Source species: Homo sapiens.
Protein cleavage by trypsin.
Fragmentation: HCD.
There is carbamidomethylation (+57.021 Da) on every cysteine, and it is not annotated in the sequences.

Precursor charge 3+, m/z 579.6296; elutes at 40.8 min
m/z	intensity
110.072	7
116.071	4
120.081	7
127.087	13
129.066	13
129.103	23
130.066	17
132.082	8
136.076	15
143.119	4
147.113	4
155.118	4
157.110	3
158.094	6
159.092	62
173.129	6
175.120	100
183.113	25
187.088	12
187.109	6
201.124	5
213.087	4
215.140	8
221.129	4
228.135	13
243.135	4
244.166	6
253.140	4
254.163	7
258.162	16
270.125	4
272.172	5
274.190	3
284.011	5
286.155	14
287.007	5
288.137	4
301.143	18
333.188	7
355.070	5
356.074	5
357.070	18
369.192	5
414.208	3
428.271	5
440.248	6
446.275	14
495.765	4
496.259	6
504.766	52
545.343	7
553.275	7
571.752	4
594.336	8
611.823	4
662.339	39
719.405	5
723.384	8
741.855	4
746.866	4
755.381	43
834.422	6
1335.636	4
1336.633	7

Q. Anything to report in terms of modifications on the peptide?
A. No modification to report.

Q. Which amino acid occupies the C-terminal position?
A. Arginine [R].

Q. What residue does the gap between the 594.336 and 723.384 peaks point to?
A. The difference is 129.048, which corresponds to glutamate (E), residue mass 129.043.

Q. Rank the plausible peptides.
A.
* GAVWTVDEREYQKR (confidence 0.99)

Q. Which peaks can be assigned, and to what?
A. 129.066: b2; 136.076: Y immonium; 157.110: y1-H2O; 158.094: y1-NH3; 159.092: W immonium; 173.129: int. TV-CO; 175.120: y1; 183.113: int. TV-H2O; 201.124: int. TV; 228.135: b3; 258.162: int. VW-CO; 270.125: int. WT-H2O; 286.155: int. VW; 288.137: int. WT; 414.208: b4; 440.248: y6^2; 495.765: y7-H2O^2; 496.259: y7-NH3^2; 504.766: y7^2; 553.275: y8-H2O^2; 594.336: y4; 611.823: y9^2; 662.339: y10^2; 723.384: y5; 746.866: y11-NH3^2; 755.381: y11^2

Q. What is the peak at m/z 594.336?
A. The ion observed at m/z 594.336 is y4. It represents the last 4 residues (YQKR), charge 1+.